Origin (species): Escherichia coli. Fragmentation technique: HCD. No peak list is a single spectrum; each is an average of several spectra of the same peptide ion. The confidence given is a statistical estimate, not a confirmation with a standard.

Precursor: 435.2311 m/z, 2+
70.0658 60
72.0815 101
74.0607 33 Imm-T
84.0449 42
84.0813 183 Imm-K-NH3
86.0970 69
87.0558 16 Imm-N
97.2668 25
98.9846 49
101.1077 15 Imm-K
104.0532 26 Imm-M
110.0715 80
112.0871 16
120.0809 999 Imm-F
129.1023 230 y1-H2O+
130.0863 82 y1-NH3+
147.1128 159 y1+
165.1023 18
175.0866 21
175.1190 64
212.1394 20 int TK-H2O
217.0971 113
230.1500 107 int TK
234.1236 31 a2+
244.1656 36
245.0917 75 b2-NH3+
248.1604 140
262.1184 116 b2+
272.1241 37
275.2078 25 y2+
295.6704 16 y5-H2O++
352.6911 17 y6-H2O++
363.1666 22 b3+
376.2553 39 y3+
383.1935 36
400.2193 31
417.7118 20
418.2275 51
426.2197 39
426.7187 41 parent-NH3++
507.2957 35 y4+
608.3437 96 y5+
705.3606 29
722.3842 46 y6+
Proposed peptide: FNTMTKK [99%]
Elemental formula: C38H64N10O11S
Backbone bonds with an ion: 6 of 6
Protein match: Glutamine synthetase (glnA, P0A9C5)